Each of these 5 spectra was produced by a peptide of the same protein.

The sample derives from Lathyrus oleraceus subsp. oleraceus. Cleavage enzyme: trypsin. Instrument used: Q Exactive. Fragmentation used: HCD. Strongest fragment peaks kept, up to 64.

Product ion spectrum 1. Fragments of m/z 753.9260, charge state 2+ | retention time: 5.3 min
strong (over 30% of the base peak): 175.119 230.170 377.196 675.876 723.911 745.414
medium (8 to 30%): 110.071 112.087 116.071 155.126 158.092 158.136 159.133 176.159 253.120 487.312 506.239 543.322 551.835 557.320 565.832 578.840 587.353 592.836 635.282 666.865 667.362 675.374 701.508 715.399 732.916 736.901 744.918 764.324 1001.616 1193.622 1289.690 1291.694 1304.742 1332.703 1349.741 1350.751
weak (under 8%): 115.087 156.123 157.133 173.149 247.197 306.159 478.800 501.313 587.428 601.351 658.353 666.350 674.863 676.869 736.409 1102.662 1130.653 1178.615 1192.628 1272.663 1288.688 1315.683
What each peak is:
ion	m/z
y1	175.119
y2	306.159
y3	377.196
y4	506.239
y5	635.282
y6	764.324
b1	587.428
b4	1001.616
b4(2+)	501.313
b5	1130.653
b5(2+)	565.832
b6(2+)	601.351
b7(2+)	666.865
y1-NH3	158.092
b5-NH3(2+)	557.320
b6-NH3(2+)	592.836
b7-NH3(2+)	658.353
a5	1102.662
precursor-H2O(2+)	744.918
precursor-NH3(2+)	745.414
imm. R-NH3	112.087
intact tag	230.170
b7(2+)+i	667.362
Possible peptides:
  [+229.1629]-K[+229.1629]REEEAMR [confident]

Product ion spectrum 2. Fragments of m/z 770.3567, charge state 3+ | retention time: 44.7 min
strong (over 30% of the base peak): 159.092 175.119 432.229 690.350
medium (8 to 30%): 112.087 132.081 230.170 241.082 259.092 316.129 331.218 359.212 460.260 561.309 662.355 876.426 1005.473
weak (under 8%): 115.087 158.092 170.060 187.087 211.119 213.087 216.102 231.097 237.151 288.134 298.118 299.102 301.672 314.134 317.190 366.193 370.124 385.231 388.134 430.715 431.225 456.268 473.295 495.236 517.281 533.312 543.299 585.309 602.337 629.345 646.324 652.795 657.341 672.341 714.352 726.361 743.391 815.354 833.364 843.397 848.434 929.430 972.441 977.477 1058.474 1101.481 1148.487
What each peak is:
ion	m/z
y1	175.119
y2	331.218
y4	473.295
y4(2+)	237.151
y5	602.337
y5(2+)	301.672
y6(2+)	366.193
y7(2+)	430.715
y8(2+)	495.236
y10(2+)	652.795
b1	359.212
b2	460.260
b3	561.309
b4	690.350
b5	876.426
b6	1005.473
y1-NH3	158.092
y3-NH3	385.231
y4-NH3	456.268
y5-NH3	585.309
y6-NH3	714.352
y7-NH3	843.397
y8-NH3	972.441
y9-NH3	1101.481
b3-H2O	543.299
b4-H2O	672.341
a3	533.312
a4	662.355
a5	848.434
a6	977.477
internal TE-H2O	213.087
internal TE	231.097
internal EE-H2O	241.082
internal EE	259.092
internal EW-CO	288.134
internal EW-H2O	298.118
internal EW	316.129
internal EEE-H2O	370.124
internal EEE	388.134
imm. R-NH3	112.087
imm. W	159.092
intact tag	230.170
Possible peptides:
  [+229.1629]-ETTEWEWEEEEEAARR [confident]

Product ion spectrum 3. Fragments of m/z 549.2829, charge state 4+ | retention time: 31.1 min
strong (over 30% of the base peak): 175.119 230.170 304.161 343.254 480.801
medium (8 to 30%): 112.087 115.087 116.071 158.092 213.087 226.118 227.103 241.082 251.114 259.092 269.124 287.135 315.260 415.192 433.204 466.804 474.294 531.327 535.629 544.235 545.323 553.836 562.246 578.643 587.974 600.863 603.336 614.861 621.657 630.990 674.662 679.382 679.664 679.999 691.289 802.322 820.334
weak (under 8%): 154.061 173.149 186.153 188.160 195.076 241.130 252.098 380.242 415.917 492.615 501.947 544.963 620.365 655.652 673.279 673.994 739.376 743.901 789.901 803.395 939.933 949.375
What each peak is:
ion	m/z
y1	175.119
y2	304.161
y3	433.204
y4	562.246
y5	691.289
y6	820.334
y7	949.375
b1	343.254
b2	474.294
b3	603.336
b4(2+)	480.801
b5(2+)	545.323
b6(3+)	415.917
b8(3+)	501.947
b9(3+)	544.963
b10(3+)	587.974
b11(3+)	630.990
y1-NH3	158.092
y2-NH3	287.135
y3-H2O	415.192
y4-H2O	544.235
y5-H2O	673.279
y6-H2O	802.322
b6-NH3(2+)	614.861
b7-NH3(2+)	679.382
b8-NH3(2+)	743.901
a1	315.260
internal EE-H2O	241.082
internal EE	259.092
imm. R-NH3	112.087
intact tag	230.170
Possible peptides:
  [+229.1629]-LMEK[+229.1629]EREEEEEER [confident]

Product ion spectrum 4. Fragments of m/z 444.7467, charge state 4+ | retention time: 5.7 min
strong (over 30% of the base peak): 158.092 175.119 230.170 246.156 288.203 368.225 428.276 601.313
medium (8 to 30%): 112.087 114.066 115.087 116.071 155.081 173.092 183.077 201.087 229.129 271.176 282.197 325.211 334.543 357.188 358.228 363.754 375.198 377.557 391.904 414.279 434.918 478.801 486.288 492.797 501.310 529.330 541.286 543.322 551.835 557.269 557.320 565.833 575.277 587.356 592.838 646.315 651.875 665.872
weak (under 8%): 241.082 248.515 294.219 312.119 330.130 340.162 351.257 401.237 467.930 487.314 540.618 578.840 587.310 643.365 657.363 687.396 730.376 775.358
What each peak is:
ion	m/z
y1	175.119
y2	246.156
y3	375.198
y5	575.277
y6	646.315
y7	775.358
b1(2+)	294.219
b2(3+)	248.515
b4(2+)	501.310
b4(3+)	334.543
b5(2+)	565.833
b5(3+)	377.557
b6(3+)	401.237
b7(2+)	665.872
b8(3+)	467.930
y1-NH3	158.092
y2-NH3	229.129
y3-H2O	357.188
y5-H2O	557.269
b2-NH3(2+)	363.754
b3-NH3(2+)	428.276
b4-NH3(2+)	492.797
b5-NH3(2+)	557.320
b6-NH3(2+)	592.838
b7-NH3(2+)	657.363
internal EA-CO	173.092
internal EA-H2O	183.077
internal EA	201.087
internal EEA-H2O	312.119
internal EEA	330.130
imm. R-NH3	112.087
intact tag	230.170
Possible peptides:
  [+229.1629]-K[+229.1629]REEEAEAEAR [confident]

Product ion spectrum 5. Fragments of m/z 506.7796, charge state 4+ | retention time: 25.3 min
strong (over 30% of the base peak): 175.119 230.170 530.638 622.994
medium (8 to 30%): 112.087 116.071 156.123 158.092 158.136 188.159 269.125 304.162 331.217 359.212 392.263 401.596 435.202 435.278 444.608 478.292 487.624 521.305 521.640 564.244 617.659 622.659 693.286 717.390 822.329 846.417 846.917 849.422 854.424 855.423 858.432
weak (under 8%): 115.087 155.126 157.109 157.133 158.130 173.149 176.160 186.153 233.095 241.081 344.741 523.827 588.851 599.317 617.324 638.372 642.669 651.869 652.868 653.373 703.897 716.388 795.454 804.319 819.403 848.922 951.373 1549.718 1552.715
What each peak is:
ion	m/z
y1	175.119
y2	304.162
y3	435.202
y4	564.244
y5	693.286
y6	822.329
y7	951.373
b1	359.212
b4(3+)	401.596
b5(3+)	444.608
b6(3+)	487.624
b7(2+)	795.454
b7(3+)	530.638
y1-H2O	157.109
y1-NH3	158.092
y6-H2O	804.319
a1	331.217
imm. R-NH3	112.087
intact tag	230.170
Possible peptides:
  [+229.1629]-EK[+229.1629]K[+229.1629]EEEEMER [confident]

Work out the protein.
Cupin type-1 domain-containing protein (KIW84_024656, A0A9D5BCZ9, Pisum sativum).

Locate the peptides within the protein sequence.
LMEKEREEEEEER (422-434), KREEEAMR (584-591), KREEEAEAEAR (696-706), EKKEEEEMER (727-736), ETTEWEWEEEEEAARR (778-793).

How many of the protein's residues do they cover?
They cover 7% of the protein, 58 of its 822 residues.